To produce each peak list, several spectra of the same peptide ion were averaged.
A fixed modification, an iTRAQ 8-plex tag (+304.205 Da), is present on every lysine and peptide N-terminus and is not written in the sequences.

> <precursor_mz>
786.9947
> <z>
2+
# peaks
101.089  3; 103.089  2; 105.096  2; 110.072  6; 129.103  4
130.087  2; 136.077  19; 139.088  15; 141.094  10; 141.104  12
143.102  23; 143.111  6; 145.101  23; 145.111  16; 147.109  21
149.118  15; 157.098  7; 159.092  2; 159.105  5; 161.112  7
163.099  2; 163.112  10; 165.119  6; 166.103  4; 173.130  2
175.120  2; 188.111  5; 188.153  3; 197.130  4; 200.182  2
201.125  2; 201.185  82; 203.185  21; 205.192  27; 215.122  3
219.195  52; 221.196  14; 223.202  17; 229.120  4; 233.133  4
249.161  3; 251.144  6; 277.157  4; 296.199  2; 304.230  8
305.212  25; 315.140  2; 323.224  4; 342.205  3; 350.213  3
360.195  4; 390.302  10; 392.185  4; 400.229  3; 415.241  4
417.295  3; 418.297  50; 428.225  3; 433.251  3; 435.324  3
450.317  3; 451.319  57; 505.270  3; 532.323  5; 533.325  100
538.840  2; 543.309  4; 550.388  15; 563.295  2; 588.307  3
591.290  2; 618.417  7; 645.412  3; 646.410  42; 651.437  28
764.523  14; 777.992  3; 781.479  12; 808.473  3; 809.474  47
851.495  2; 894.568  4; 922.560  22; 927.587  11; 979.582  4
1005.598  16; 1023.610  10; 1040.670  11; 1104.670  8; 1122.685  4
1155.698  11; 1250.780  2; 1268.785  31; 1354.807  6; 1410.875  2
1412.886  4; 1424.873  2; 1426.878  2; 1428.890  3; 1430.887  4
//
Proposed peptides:
* LDLYITVK (0.99)
Chemical formula: C60[13C]14H125N15[15N]2O19
Monoisotopic mass: 1571.9748 Da
Share of listed intensity explained: 49%
Protein match: Small ribosomal subunit protein uS9 (rpsI, P0A7X3)
Order taken from the database: none
Identified fragments: Y immonium at 136.077 | int TV-CO at 173.130 | int TV at 201.125 | int DL at 229.120 | int LY-CO at 249.161 | int LY at 277.157 | cleaved tag at 305.212 | a1 at 390.302 | int DLY at 392.185 | b1 at 418.297 | y1 at 451.319 | int DLYI at 505.270 | b2 at 533.325 | y2 at 550.388 | a3 at 618.417 | b3 at 646.410 | y3 at 651.437 | y4 at 764.523 | precursor-H2O++ at 777.992 | a4 at 781.479 | b4 at 809.474 | a5 at 894.568 | b5 at 922.560 | y5 at 927.587 | b6-H2O at 1005.598 | b6 at 1023.610 | y6 at 1040.670 | b7-H2O at 1104.670 | b7 at 1122.685 | y7 at 1155.698

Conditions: The biological source of the sample is Escherichia coli. Ion dissociation was performed by HCD.